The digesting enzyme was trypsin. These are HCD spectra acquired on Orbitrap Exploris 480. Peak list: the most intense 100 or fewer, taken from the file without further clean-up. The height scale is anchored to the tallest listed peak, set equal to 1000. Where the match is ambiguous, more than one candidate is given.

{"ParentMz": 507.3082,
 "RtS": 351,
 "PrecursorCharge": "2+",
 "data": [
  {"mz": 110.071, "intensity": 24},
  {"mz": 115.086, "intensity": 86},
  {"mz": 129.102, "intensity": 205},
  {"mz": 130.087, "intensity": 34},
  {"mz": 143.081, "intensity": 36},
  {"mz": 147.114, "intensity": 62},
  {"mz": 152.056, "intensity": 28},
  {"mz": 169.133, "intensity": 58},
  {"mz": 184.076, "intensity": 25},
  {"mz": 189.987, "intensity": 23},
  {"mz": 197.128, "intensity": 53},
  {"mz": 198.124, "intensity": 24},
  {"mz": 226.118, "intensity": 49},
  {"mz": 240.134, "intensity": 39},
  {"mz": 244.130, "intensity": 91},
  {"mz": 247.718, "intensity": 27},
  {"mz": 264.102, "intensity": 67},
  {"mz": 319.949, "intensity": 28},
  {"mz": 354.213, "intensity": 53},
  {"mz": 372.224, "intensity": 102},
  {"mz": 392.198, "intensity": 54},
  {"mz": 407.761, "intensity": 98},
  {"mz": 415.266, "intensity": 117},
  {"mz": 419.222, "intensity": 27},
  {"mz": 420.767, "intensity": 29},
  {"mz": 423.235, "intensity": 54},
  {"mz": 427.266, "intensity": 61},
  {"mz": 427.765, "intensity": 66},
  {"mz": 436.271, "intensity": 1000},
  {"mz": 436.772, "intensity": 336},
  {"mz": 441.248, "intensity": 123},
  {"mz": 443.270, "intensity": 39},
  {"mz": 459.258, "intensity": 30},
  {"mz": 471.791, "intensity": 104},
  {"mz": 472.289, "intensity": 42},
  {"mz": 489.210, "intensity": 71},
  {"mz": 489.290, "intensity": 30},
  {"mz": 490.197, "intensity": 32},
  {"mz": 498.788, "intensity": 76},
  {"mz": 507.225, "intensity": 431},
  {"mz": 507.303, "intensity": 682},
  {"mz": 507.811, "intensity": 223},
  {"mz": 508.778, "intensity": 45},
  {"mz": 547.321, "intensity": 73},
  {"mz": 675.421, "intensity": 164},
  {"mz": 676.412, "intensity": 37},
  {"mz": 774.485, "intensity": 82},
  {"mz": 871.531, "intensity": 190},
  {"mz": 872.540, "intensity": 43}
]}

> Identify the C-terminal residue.
It is lysine (K).

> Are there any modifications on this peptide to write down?
No modifications to list.

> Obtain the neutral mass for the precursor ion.
1012.602 Da, from (m/z − 1.00728) × 2.

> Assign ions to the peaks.
* 115.086 = a2
* 129.102 = y1-H2O
* 130.087 = y1-NH3
* 143.081 = b2
* 147.114 = y1
* 169.133 = internal PV-CO
* 197.128 = internal PV
* 240.134 = b3
* 419.222 = y4
* 427.266 = y8-H2O++
* 427.765 = y8-NH3++
* 436.271 = y8++
* 436.772 = y8++ isotope
* 471.791 = y9++
* 472.289 = y9++ isotope
* 498.788 = prec-NH3++
* 547.321 = y5
* 675.421 = y6
* 774.485 = y7
* 871.531 = y8
* 872.540 = y8 isotope

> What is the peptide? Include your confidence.
AAPVKKNSAK (almost certain)

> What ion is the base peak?
m/z 436.271 is y8++: the last 8 residues (PVKKNSAK), charge 2+.

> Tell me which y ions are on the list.
y1, y4, y5, y6, y7, y8 and y9.

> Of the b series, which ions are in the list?
b2 and b3.